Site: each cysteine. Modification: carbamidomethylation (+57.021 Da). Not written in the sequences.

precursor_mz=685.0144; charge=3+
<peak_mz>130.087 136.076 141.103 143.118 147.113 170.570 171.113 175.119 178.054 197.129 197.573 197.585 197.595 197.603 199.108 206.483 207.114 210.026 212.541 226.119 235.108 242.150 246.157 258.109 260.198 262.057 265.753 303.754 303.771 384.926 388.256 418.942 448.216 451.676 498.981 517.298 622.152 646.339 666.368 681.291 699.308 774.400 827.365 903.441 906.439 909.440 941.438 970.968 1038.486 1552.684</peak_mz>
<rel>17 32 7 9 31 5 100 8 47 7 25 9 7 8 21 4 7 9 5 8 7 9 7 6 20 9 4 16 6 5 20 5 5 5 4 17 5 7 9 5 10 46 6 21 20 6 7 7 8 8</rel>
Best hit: LGAPEGDRGSPLEGAEEGALK
Chance of being right: 90%
Monoisotopic mass: 2052.0124 Da
Error: +4.4 ppm
Matched intensity: 49%
Organism: Equus caballus
Residues the ladder does not order: L1-G2, P4-L12, G14-A15, G18-A19
Identified fragments: 147.113 = y1; 260.198 = y2; 388.256 = y4; 517.298 = y5; 646.339 = y6; 774.400 = y8; 903.441 = y9; 906.439 = y18^2; 171.113 = b2; 242.150 = b3; 130.087 = y1-NH3; 143.118 = a2; 226.119 = internal GAP; 258.109 = internal EGA

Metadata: The sample is from Equus caballus. Digested with trypsin. Instrument used: Q Exactive HF.